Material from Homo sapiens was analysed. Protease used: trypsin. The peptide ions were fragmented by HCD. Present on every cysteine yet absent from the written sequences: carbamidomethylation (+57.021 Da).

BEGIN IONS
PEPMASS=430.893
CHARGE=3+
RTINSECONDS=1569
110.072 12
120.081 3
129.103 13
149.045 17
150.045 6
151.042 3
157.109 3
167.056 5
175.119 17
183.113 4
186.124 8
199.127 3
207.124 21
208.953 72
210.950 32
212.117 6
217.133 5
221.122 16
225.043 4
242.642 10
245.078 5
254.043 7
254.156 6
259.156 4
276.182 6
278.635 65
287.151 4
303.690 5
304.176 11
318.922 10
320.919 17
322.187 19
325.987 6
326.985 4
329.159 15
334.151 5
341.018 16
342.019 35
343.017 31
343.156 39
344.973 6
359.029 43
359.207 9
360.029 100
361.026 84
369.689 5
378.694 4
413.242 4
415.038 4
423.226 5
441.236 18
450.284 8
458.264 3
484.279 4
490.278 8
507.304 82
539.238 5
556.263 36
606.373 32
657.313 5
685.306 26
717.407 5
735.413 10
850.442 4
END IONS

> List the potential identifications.
RFHDEVGKFR
Chance of being right: 99%

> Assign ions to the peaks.
110.072 -> imm. H; 120.081 -> imm. F; 157.109 -> y(1)-H2O; 175.119 -> y(1); 186.124 -> int. GK; 212.117 -> b(3)-H2O++; 217.133 -> y(3)-NH3++; 221.122 -> b(3)++; 245.078 -> int. DE; 254.156 -> y(4)++; 276.182 -> a(2); 278.635 -> b(4)++; 287.151 -> b(2)-NH3; 303.690 -> y(5)++; 304.176 -> b(2); 322.187 -> y(2); 334.151 -> b(5)-H2O++; 343.156 -> b(5)++; 359.207 -> y(6)-H2O++; 413.242 -> a(3); 423.226 -> b(3)-H2O; 441.236 -> b(3); 450.284 -> y(3); 490.278 -> y(4)-NH3; 507.304 -> y(4); 539.238 -> b(4)-NH3; 556.263 -> b(4); 606.373 -> y(5); 657.313 -> a(5); 685.306 -> b(5); 717.407 -> y(6)-H2O; 735.413 -> y(6); 850.442 -> y(7)

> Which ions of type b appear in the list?
b2, b3, b4 and b5.

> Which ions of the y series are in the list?
y1, y2, y3, y4, y5, y6 and y7.

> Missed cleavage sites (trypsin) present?
Total missed: 2 (after R1 and K8).